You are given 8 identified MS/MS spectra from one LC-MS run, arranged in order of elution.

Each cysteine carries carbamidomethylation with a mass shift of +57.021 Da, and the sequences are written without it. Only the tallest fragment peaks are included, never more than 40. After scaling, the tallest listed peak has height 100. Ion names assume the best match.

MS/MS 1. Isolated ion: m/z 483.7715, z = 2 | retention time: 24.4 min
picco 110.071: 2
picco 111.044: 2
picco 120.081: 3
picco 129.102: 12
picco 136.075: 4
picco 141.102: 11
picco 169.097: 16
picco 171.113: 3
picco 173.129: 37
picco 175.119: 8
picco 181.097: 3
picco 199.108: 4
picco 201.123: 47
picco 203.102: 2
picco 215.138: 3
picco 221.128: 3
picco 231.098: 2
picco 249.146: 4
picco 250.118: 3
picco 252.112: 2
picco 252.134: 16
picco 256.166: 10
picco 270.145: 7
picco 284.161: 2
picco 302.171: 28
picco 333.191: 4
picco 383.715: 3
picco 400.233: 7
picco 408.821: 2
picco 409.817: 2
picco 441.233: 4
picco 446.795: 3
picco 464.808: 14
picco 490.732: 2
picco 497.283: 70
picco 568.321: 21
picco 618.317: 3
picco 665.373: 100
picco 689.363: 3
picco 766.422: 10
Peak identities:
175.119	y1 +R
400.233	y3 +PQ
497.283	y4 +P
249.146	y4^2
568.321	y5 +A
665.373	y6 +P
333.191	y6^2
766.422	y7 +T
383.715	y7^2
201.123	b2 +SL
302.171	b3 +T
284.161	b3-18
173.129	a2
141.102	int PA-28
169.097	int PA
171.113	int TP-28
181.097	int TP-18
199.108	int TP
215.138	int LT
252.134	int TPA-18
270.145	int TPA
Rank 1: SLTPAPPQR - 99%

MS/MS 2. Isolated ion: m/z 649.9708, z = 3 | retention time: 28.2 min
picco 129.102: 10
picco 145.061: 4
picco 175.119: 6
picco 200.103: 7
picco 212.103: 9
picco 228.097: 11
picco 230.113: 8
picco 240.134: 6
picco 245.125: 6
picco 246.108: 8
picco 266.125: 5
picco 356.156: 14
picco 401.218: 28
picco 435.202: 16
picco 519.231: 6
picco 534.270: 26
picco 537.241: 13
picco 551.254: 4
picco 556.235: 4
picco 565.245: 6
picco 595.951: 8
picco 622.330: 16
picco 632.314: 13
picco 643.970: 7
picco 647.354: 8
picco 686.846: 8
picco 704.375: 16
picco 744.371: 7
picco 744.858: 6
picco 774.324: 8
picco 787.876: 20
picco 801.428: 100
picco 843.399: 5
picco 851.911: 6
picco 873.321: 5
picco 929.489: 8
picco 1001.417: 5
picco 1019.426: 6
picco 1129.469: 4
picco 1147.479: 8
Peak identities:
175.119	y1 +R
435.202	y3 +ME
534.270	y4 +V
647.354	y5 +L
704.375	y6 +G
801.428	y7 +P
401.218	y7^2
929.489	y8 +Q
686.846	y12^2
787.876	y14^2 +SD
851.911	y15^2 +Q
145.061	b2 +SG
246.108	b3 +T
1019.426	b10
1147.479	b11 +Q
843.399	y15-17^2
228.097	b3-18
356.156	b4-18
873.321	b9-18
1001.417	b10-18
1129.469	b11-18
565.245	b11-18^2
643.970	prec-18^3
212.103	int TQ-18
230.113	int TQ
Rank 1: SGTQSDGEEKQPGLVMER - 99%

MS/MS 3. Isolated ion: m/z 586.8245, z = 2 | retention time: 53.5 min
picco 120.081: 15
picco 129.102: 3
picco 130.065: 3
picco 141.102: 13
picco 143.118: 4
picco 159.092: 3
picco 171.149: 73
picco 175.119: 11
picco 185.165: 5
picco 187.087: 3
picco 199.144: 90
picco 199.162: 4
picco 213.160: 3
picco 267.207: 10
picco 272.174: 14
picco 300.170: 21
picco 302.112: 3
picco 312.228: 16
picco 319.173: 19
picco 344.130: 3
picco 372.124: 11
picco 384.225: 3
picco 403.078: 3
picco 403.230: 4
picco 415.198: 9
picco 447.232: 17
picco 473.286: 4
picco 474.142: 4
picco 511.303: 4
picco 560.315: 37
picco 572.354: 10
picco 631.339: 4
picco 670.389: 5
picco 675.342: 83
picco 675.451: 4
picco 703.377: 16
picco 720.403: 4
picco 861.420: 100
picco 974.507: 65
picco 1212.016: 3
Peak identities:
175.119	y1 +R
319.173	y3 +GS
447.232	y4 +Q
560.315	y5 +L
675.342	y6 +D
861.420	y7 +W
974.507	y8 +I
199.144	b2 +VV
312.228	b3 +I
171.149	a2
185.165	int VI-28
213.160	int VI
272.174	int IW-28
300.170	int IW
302.112	int WD
415.198	int IWD
159.092	immonium W
Rank 1: VVIWDLQGSR - 99%

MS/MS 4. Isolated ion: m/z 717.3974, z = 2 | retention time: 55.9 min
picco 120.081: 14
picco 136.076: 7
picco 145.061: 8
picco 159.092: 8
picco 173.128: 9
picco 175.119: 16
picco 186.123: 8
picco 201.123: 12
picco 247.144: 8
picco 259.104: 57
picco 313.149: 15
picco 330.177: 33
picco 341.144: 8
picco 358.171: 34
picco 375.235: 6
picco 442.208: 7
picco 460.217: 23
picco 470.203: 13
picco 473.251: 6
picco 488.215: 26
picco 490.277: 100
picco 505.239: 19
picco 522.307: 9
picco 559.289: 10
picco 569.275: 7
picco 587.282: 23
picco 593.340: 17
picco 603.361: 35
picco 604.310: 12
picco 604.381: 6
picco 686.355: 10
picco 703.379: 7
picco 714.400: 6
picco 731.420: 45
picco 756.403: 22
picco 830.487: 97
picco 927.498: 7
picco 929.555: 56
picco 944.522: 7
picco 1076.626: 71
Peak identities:
175.119	y1 +R
490.277	y4 +PAF
603.361	y5 +L
731.420	y6 +Q
830.487	y7 +V
929.555	y8 +V
1076.626	y9 +F
145.061	b2 +SG
259.104	b3 +N
358.171	b4 +V
505.239	b5 +F
604.310	b6 +V
703.379	b7 +V
944.522	b9 +QL
473.251	y4-17
714.400	y6-17
341.144	b4-17
488.215	b5-17
587.282	b6-17
686.355	b7-17
927.498	b9-17
330.177	a4
247.144	int VF
120.081	immonium F
Rank 1: SGNVFVVQLPAFR - 99%

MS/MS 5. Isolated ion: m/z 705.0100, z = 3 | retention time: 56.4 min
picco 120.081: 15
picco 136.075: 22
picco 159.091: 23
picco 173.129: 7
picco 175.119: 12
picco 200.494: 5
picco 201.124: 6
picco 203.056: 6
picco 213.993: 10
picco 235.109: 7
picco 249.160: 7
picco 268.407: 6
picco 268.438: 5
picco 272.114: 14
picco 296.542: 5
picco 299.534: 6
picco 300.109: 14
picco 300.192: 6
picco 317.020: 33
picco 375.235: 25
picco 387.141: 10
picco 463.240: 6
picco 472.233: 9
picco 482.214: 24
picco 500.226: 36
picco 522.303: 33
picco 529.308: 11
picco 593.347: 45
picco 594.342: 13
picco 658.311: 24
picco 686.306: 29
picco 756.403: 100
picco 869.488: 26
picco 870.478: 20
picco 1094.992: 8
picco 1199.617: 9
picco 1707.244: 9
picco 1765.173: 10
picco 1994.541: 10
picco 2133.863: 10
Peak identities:
175.119	y1 +R
375.235	y3 +SL
522.303	y4 +F
593.347	y5 +A
756.403	y6 +Y
869.488	y7 +I
686.306	b5
482.214	b4-18
173.129	int SL-28
201.124	int SL
235.109	int YA
120.081	immonium F
136.075	immonium Y
159.091	immonium W
Rank 1: [+42.0106]-CPSLWAGTNGGTIYAFSLR - 99%

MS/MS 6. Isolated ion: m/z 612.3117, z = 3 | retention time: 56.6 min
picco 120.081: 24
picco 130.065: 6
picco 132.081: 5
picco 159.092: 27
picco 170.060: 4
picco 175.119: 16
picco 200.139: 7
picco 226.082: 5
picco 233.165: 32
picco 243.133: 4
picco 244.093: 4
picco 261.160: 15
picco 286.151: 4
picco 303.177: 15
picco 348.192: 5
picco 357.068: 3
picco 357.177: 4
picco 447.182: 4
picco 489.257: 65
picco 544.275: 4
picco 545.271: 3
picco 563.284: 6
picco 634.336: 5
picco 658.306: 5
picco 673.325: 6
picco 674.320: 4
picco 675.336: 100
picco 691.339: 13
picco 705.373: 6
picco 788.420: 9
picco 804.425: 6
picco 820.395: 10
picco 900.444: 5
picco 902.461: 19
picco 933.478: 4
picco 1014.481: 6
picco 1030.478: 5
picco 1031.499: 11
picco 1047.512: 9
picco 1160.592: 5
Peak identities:
175.119	y1 +R
303.177	y2 +Q
489.257	y3 +W
675.336	y4 +W
788.420	y5 +I
902.461	y6 +N
1031.499	y7 +E
261.160	b2 +FL
348.192	b3 +S
563.284	b5 +SQ
691.339	b6 +Q
804.425	b7 +L
1047.512	b9 +EN
1160.592	b10 +I
286.151	y2-17
658.306	y4-17
1014.481	y7-17
545.271	b5-18
673.325	b6-18
674.320	b6-17
1030.478	b9-17
233.165	a2
226.082	int EN-18
243.133	int LE
244.093	int EN
357.177	int LEN
120.081	immonium F
159.092	immonium W
Rank 1: FLSSQQLENIWWQR - 99%

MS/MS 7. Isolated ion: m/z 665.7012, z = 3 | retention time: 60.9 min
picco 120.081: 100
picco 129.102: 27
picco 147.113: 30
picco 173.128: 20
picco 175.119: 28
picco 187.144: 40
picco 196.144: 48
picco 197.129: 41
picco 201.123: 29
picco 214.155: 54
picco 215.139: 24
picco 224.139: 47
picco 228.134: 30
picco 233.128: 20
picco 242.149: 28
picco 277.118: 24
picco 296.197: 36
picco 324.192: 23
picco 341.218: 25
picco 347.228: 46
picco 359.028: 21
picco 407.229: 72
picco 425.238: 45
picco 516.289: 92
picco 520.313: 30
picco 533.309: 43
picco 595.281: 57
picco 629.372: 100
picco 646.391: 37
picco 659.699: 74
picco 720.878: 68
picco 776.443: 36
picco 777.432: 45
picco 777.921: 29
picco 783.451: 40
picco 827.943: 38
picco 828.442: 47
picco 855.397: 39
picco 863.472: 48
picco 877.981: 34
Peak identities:
147.113	y1 +K
347.228	y3 +SL
533.309	y4 +W
646.391	y5 +L
720.878	y12^2
827.943	y14^2 +TL
242.149	b2 +QL
341.218	b3 +V
129.102	y1-18
224.139	b2-18
324.192	b3-17
425.238	b4-17
214.155	a2
659.699	prec-18^3
173.128	int VT-28
187.144	int TL-28
197.129	int TL-18
201.123	int VT
215.139	int TL
828.442	y14^2 M+1
Rank 1: QLVTLLDDNSLHLWSLK - 99%

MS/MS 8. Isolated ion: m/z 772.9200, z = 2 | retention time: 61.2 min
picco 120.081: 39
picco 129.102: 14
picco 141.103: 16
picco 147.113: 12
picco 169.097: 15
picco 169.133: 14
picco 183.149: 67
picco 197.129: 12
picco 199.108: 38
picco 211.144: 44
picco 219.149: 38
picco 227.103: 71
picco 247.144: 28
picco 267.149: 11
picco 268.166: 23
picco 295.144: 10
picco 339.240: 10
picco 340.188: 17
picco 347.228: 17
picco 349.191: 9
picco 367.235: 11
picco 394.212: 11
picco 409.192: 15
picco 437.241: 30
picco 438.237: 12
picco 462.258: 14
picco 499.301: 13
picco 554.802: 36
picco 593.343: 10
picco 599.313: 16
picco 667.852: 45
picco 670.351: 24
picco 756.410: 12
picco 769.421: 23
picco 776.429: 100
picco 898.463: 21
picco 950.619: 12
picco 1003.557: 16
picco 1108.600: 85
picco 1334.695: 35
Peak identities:
147.113	y1 +K
347.228	y3 +LS
462.258	y4 +D
599.313	y5 +H
670.351	y6 +A
769.421	y7 +V
898.463	y8 +E
1108.600	y10 +PL
554.802	y10^2
1334.695	y12 +PE
667.852	y12^2
211.144	b2 +PL
437.241	b4 +PE
129.102	y1-18
183.149	a2
199.108	int PE-28
227.103	int PE
340.188	int LPE
Rank 1: PLPEPLEVAHDLSK - 99%

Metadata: The sample was taken from Homo sapiens. The technique used to fragment the peptides was HCD.